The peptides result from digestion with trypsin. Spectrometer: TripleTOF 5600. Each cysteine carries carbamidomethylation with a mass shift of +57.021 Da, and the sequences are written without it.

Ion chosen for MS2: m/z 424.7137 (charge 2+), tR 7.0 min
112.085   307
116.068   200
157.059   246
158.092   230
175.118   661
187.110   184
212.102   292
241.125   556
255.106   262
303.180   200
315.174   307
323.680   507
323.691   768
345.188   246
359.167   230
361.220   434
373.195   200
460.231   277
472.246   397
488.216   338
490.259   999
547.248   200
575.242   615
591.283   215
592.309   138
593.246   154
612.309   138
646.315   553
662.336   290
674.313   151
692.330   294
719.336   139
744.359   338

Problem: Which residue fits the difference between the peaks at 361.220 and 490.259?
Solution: Measured gap 129.039 versus residue mass 129.043: a match to glutamate (E).

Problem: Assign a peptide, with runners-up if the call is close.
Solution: SDRESVR
Certainty: 0.99

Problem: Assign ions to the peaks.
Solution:
175.118: y1
361.220: y3
490.259: y4
323.680: y5^2
359.167: b3
488.216: b4
575.242: b5
674.313: b6
158.092: y1-NH3
472.246: y4-H2O
315.174: y5-NH3^2
744.359: y6-NH3
547.248: a5
646.315: a6
187.110: internal SV
112.085: imm(R-NH3)

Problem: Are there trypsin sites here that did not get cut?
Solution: 1 (after R3).

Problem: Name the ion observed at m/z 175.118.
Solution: The signal at m/z 175.118 is annotated y1: the last residue (R), charge 1+.

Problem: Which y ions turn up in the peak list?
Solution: y1, y3, y4 and y5.